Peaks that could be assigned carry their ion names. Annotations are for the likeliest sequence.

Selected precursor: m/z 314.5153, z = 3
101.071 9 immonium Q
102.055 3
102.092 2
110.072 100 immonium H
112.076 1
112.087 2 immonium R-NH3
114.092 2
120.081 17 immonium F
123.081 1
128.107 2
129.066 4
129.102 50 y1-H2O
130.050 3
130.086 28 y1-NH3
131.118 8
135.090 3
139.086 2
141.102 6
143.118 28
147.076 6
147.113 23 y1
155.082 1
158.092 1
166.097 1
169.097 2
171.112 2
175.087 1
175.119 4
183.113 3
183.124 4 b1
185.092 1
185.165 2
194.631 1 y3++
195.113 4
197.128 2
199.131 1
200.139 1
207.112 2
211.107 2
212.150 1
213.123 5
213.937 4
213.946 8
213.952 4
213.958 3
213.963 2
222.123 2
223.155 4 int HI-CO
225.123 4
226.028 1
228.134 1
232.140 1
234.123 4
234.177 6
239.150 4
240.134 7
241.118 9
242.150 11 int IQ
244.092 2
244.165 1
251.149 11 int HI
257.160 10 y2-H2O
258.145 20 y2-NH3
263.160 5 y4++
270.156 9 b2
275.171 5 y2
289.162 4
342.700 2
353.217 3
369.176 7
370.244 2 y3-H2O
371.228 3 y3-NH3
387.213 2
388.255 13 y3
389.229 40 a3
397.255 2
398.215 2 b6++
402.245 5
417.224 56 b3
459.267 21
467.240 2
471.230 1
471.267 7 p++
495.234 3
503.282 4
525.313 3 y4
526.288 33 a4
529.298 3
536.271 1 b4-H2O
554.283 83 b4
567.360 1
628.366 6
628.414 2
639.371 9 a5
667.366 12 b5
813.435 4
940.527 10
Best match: [Delta:H(2)C(2)]-RSFHIQK (45%); alternatively [Delta:H(2)C(2)]-RSFHLQK (45%)
Leucine and isoleucine cannot be told apart here.
Measured neutral mass: 940.524 Da

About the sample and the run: Sample from Nicotiana benthamiana. Recorded for this sample: material: leaf; extract: streptavidin-enriched biotinylated proteins; treatment: biotin labelling; method: Q Exactive HF, top7; pooled peak list. The proteins underwent trypsin digestion. Charge deconvolution was applied to those fragments whose charge was readable.